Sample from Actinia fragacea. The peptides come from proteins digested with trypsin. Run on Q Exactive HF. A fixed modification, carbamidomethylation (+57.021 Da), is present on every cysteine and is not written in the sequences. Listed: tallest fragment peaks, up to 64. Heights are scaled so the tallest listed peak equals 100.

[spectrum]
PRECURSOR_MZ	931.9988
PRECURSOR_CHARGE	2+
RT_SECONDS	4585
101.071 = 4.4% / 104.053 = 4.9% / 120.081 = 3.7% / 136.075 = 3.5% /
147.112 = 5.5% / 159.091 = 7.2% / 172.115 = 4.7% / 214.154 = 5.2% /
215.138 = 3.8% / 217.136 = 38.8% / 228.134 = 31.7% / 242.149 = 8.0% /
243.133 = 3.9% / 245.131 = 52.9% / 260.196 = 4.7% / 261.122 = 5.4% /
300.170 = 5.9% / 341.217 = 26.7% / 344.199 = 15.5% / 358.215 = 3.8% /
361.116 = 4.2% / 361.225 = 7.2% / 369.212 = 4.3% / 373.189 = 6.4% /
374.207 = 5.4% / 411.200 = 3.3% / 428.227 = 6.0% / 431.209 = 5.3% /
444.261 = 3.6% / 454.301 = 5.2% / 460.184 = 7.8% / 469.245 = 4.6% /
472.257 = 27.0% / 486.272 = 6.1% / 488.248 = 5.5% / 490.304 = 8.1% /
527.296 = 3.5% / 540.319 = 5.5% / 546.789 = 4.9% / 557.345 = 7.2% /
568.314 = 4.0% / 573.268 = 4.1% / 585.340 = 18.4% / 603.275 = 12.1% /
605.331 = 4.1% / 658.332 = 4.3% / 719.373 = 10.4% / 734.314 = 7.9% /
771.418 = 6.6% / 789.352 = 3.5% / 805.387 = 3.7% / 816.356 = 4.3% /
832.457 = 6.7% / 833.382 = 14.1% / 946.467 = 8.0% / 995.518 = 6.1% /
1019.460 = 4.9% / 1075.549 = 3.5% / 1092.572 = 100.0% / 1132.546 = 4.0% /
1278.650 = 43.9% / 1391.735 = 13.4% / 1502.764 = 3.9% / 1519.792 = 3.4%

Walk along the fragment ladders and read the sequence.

The precursor, m/z 931.9988 with charge state 2+, has neutral mass 1861.983 Da.

Reading the y ions from the C-terminus, with water plus a proton (19.018) as the start:
y1 147.112: +128.094 = K
y2 260.196: +113.084 = L/I
y4 490.304: +230.108 = a gap that may be E + T, or M + V (this step gives no order)
y5 605.331: +115.027 = D
y6 719.373: +114.042 = N
y7 832.457: +113.084 = L/I
y8 995.518: +163.061 = Y
y9 1092.572: +97.054 = P
y10 1278.650: +186.078 = W
y11 1391.735: +113.085 = L/I
y12 1519.792: +128.057 = Q
Remaining mass between the last y ion and MH+: 343.20 = a gap of unknown composition

Take a proton (1.007) as the start and read the b series from the N-terminus:
b2 245.131: +244.124 = a gap that may be F + P, or L/I + M (this step gives no order)
b3 344.199: +99.068 = V
b4 472.257: +128.058 = Q
b5 585.340: +113.083 = L/I
b6 771.418: +186.078 = W

Sequence with mass gaps: <244.124>VQLWPYLND<230.108>LK. Each L may be isoleucine.

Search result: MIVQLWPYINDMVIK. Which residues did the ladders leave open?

- MI: calculated 244.125, observed 244.124
- MV: calculated 230.109, observed 230.108
Calculated mass 1861.983 Da; observed 1861.983 Da.

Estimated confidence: 99%
Fragment matches: 147.112: y1 +K, 260.196: y2 +I, 490.304: y4 +MV, 605.331: y5 +D, 719.373: y6 +N, 832.457: y7 +I, 995.518: y8 +Y, 1092.572: y9 +P, 546.789: y9(2+), 1278.650: y10 +W, 1391.735: y11 +L, 1519.792: y12 +Q, 245.131: b2 +MI, 344.199: b3 +V, 472.257: b4 +Q, 585.340: b5 +L, 771.418: b6 +W, 1075.549: y9-NH3, 1502.764: y12-NH3, 568.314: b5-NH3, 217.136: a2, 444.261: a4, 557.345: a5, 214.154: QL-CO internal, 228.134: VQ internal, 242.149: QL internal, 261.122: PY internal, 300.170: LW internal, 341.217: IVQ internal, 361.116: NDM internal, 374.207: PYI internal, 428.227: QLW internal, 454.301: IVQL internal, 460.184: NDMV internal, 488.248: PYIN internal, 527.296: VQLW internal, 603.275: PYIND internal, 734.314: PYINDM internal, 101.071: immonium Q, 104.053: immonium M, 136.075: immonium Y, 159.091: immonium W